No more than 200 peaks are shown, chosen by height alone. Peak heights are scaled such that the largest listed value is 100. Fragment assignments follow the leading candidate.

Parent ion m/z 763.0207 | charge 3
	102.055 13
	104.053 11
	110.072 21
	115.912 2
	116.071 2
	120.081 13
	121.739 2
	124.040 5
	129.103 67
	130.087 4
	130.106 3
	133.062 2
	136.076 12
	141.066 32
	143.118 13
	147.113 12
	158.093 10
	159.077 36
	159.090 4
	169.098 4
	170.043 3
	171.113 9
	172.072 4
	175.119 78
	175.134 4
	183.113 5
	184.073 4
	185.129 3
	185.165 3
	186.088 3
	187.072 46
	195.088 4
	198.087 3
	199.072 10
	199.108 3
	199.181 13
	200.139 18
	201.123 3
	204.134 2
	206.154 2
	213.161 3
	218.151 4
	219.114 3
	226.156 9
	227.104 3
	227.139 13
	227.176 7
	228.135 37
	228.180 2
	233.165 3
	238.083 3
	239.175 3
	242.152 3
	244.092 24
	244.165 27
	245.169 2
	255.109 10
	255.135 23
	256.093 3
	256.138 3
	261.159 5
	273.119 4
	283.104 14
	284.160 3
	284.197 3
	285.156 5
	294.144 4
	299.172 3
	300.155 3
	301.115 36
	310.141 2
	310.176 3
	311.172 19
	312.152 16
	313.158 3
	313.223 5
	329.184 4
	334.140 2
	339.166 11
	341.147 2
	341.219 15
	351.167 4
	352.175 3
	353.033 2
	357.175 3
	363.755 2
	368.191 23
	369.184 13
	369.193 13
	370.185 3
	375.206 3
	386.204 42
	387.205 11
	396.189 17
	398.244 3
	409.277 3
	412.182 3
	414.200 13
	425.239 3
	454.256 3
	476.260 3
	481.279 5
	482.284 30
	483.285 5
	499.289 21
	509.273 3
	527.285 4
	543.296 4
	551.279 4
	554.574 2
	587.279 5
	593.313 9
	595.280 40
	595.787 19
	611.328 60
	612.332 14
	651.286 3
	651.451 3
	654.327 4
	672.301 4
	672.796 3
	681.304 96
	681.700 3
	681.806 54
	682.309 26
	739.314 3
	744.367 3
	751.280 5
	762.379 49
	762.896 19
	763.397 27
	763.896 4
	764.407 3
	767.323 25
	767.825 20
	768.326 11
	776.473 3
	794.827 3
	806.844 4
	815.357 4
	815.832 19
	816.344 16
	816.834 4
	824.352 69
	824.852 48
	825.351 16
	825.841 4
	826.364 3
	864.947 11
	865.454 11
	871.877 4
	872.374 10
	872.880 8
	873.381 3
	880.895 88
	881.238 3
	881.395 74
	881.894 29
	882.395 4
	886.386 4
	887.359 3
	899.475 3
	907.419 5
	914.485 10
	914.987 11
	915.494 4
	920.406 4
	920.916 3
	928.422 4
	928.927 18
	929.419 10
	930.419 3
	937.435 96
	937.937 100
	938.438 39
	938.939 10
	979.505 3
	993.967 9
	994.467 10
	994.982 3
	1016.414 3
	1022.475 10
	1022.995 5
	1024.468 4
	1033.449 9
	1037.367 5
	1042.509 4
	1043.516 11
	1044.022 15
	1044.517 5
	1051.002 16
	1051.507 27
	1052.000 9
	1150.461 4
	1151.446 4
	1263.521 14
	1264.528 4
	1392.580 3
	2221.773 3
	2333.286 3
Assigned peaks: Imm-E 102.055, Imm-H 110.072, Imm-F 120.081, internal GI-CO 143.118, y1-NH3 158.093, a2 159.077, internal GI 171.113, internal NG 172.072, y1 175.119, b2 187.072, internal GH 195.088, internal IL-CO 199.181, internal LN-CO 200.139, internal IL 227.176, internal LN 228.135, internal IL M+1 228.180, b3 244.092, a4 273.119, b4-H2O 283.104, internal GIL 284.197, internal LNG 285.156, internal ELG 300.155, b4 301.115, internal LLN 341.219, y3-NH3 352.175, internal EGGI 357.175, a5 386.204, a5 M+1 387.205, b5-H2O 396.189, b5 414.200, y4 482.284, y4 M+1 483.285, a6 499.289, b6-H2O 509.273, b6 527.285, y5-H2O 593.313, y9++ 595.280, y9++ M+1 595.787, y5 611.328, y5 M+1 612.332, y11-H2O++ 672.301, y11++ 681.304, y11++ M+1 681.806, y11++ M+2 682.309, y13++ 767.323, y13++ M+1 767.825, y13++ M+2 768.326, y14-H2O++ 815.357, y14-NH3++ 815.832, y14++ 824.352, y14++ M+1 824.852, y14++ M+2 825.351, y15-H2O++ 871.877, y15-NH3++ 872.374, y15-NH3++ M+1 872.880, y15-NH3++ M+2 873.381, y15++ 880.895, y15++ M+1 881.395, y15++ M+2 881.894, y15++ M+3 882.395, y7 886.386, y16-H2O++ 928.422, y16-NH3++ 928.927, y16++ 937.435, y16++ M+1 937.937, y16++ M+2 938.438, y16++ M+3 938.939, y17++ 993.967, y17++ M+1 994.467, y8-NH3 1016.414, y18++ 1022.475, y8 1033.449, y19++ 1051.002, y19++ M+1 1051.507, y19++ M+2 1052.000
Peptide call: GEGGILLNGDGDRFC[Carbamidomethyl]DELGHR (near certain)
Calculated mass: 2286.0447 Da; Share of listed intensity explained: 67%; Backbone bonds with an ion: 14 of 20; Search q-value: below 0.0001; Neutral mass: 2286.040 Da

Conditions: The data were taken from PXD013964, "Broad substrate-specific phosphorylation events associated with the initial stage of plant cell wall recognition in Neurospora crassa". The origin of the sample is Neurospora crassa. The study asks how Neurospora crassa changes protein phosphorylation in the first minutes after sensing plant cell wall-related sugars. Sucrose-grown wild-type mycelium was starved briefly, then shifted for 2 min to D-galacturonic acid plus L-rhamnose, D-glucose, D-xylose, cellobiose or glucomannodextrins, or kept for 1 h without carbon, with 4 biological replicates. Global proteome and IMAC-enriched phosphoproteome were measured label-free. Sample conditions: strain: FGSC 2489; genotype: wild type; medium: Vogel's salts, pre-grown on 2% sucrose; treatment: D-xylose; dose: 2 mM; time: 2 minute. The proteins were cleaved with trypsin. Instrument for these spectra: Q Exactive.